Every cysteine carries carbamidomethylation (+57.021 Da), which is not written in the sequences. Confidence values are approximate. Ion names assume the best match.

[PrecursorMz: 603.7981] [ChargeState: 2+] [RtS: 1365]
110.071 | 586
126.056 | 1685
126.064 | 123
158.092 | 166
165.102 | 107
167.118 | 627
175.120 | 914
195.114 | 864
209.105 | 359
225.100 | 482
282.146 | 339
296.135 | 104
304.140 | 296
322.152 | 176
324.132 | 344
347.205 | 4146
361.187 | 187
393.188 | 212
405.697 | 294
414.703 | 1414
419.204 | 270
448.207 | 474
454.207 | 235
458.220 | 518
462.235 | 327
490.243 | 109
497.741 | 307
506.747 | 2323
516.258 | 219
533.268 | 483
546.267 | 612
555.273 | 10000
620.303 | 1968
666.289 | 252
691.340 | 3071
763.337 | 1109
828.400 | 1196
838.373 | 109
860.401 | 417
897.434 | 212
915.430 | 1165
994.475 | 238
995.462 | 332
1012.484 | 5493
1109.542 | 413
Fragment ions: 110.071 [Imm-H] | 158.092 [y1-NH3] | 167.118 [a2] | 175.120 [y1] | 195.114 [b2] | 209.105 [int. HA] | 225.100 [int. SH] | 282.146 [int. PPS] | 296.135 [int. SHA] | 304.140 [int. PSH-H2O] | 322.152 [int. PSH] | 347.205 [y3] | 361.187 [b4-H2O] | 393.188 [int. PSHA] | 405.697 [y8-H2O++] | 414.703 [y8++] | 419.204 [int. PPSH] | 458.220 [y9++] | 462.235 [y4] | 490.243 [int. PPSHA] | 497.741 [y10-H2O++] | 506.747 [y10++] | 516.258 [b5] | 533.268 [y5] | 546.267 [y11-H2O++] | 555.273 [y11++] | 620.303 [y6] | 691.340 [y7] | 828.400 [y8] | 860.401 [b9] | 915.430 [y9] | 994.475 [y10-H2O] | 995.462 [y10-NH3] | 1012.484 [y10] | 1109.542 [y11]
Sequence: PPPSHASADATR
Certainty: very high, 99%
Elemental formula: C50H79N17O18; Mass error: +2.3 ppm; Protein match: PWWP domain-containing DNA repair factor 3A (PWWP3A, Q2TAK8); Taxon: Homo sapiens

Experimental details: The sample comes from Homo sapiens. Fragmentation type: HCD.